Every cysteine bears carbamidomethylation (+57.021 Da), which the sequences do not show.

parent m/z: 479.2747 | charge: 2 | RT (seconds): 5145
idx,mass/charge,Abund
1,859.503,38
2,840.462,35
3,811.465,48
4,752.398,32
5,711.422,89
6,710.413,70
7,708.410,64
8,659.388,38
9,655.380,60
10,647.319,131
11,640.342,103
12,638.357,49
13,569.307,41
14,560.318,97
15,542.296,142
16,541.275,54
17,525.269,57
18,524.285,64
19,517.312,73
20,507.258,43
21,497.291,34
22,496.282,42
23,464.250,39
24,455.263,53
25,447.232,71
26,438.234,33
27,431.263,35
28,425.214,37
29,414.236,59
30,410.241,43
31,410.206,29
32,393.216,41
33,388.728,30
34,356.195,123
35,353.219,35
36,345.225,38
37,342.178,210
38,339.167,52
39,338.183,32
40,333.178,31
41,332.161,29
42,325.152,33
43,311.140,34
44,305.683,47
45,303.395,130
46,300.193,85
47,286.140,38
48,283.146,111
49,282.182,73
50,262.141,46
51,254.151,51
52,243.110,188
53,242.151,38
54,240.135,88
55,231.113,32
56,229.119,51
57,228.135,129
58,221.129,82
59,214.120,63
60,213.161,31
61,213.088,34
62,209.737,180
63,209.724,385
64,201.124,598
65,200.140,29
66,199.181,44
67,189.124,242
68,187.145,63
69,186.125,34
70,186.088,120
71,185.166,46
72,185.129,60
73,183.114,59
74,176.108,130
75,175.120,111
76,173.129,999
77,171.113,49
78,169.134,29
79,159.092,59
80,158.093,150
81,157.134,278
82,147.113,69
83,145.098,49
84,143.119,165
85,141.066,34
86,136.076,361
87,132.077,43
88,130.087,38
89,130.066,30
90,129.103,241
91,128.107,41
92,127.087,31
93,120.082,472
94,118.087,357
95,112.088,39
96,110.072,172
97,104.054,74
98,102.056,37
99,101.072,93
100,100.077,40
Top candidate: TVVNQLNAV
Certainty: 99%
Modifications: none
Calculated monoisotopic mass: 956.5291 Da
Precursor error: +6.0 ppm
Intensity explained: 36%
Bond coverage: 7 of 8
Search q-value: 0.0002
Taxon: Drosophila melanogaster
Neutral mass: 956.535 Da
Specificity: one end was not made by the enzyme
Peak labels: y1-H2O at 100.077, imm. Q at 101.072, y1 at 118.087, y2-H2O at 171.113, a2 at 173.129, b2-H2O at 183.114, y2 at 189.124, b2 at 201.124, b3-H2O at 282.182, y3-NH3 at 286.140, b3 at 300.193, int VNQ at 342.178, int NQL at 356.195, b4 at 414.236, int VNQL at 455.263, b5-H2O at 524.285, b5-NH3 at 525.269, b5 at 542.296, b6-NH3 at 638.357, b6 at 655.380, b7-NH3 at 752.398, b8 at 840.462

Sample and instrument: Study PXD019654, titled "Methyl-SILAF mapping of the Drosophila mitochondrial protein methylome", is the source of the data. Sample origin: Drosophila melanogaster. The proteins had been digested by trypsin. Tandem mass spectra were obtained by HCD.